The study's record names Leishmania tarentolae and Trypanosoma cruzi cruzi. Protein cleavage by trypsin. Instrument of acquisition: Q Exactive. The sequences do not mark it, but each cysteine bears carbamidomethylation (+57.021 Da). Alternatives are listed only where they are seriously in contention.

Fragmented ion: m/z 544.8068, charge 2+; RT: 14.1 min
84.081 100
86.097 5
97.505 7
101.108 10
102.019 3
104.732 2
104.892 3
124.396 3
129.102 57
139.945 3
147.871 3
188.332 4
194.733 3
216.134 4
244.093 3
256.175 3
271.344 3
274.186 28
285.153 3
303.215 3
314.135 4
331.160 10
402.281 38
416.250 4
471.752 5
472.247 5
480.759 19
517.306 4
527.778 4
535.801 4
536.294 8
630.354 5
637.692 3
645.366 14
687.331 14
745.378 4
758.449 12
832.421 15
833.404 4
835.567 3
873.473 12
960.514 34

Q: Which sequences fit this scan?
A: KSDIQDVRK
ID confidence: 99%
Other contenders: nothing close

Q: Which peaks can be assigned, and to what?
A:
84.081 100 imm(K-NH3)
86.097 5 imm(L/I)
97.505 7 unassigned
101.108 10 a1
102.019 3 unassigned
104.732 2 unassigned
104.892 3 unassigned
124.396 3 unassigned
129.102 57 y1-H2O
139.945 3 unassigned
147.871 3 unassigned
188.332 4 unassigned
194.733 3 unassigned
216.134 4 b2
244.093 3 QD internal
256.175 3 VR internal
271.344 3 unassigned
274.186 28 unassigned
285.153 3 unassigned
303.215 3 y2
314.135 4 b3-NH3
331.160 10 b3
402.281 38 y3
416.250 4 unassigned
471.752 5 b8++
472.247 5 y8-NH3++
480.759 19 y8++
517.306 4 y4
527.778 4 unassigned
535.801 4 precursor-H2O++
536.294 8 precursor-NH3++
630.354 5 unassigned
637.692 3 unassigned
645.366 14 y5
687.331 14 b6
745.378 4 unassigned
758.449 12 y6
832.421 15 unassigned
833.404 4 unassigned
835.567 3 unassigned
873.473 12 y7
960.514 34 y8

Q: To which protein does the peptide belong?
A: Pyruvate dehydrogenase E1 component subunit alpha (C3747_2g671, O96865, Trypanosoma cruzi), residues 295 to 303; number of other genes with the same peptide: 4.

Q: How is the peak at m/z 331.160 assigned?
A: That peak, m/z 331.160, is b3: the first 3 residues (KSD), charge 1+.